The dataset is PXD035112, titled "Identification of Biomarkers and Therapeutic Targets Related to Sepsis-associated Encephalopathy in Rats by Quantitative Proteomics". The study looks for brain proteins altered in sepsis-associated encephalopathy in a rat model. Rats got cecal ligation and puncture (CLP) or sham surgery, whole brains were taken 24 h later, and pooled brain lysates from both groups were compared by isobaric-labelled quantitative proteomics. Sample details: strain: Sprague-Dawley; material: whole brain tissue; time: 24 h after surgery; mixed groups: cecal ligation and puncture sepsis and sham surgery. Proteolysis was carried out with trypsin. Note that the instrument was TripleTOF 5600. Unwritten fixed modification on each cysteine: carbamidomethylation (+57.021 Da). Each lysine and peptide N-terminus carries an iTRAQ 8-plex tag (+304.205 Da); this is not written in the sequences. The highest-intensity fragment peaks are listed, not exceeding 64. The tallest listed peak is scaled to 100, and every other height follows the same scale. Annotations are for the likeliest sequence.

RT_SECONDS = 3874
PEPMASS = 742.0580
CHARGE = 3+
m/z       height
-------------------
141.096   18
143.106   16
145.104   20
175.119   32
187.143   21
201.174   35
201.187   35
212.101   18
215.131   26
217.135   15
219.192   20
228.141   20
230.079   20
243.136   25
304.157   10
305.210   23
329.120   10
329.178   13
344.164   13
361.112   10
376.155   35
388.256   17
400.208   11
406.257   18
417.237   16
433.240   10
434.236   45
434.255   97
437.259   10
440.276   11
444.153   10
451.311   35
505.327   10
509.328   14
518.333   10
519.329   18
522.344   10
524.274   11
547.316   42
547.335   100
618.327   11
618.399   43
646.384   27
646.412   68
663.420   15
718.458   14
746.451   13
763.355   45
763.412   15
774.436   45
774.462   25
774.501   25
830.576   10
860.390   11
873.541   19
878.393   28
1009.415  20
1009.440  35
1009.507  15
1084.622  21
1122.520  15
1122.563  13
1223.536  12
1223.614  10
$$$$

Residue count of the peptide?
Peptide length = 16 residues.

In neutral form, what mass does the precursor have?
A neutral mass of 2223.152 Da follows from (m/z − 1.00728) × 3.

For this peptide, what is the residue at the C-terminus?
The residue is arginine (R).

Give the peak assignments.
y1 175.119
y2 304.157
y7 878.393
y8 1009.440
y9 1122.520
b1 434.255
b2 547.335
b3 646.412
b4 774.462
b5 873.541
y7-H2O 860.390
b7-H2O 1084.622
a1 406.257
int(VQT) 329.178
intact tag 305.210

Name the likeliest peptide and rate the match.
ELVQVQTLMDNMTLER
Confidence: secure, 99%

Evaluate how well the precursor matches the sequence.
Theory gives m/z 742.0588; the error is then -1.1 ppm.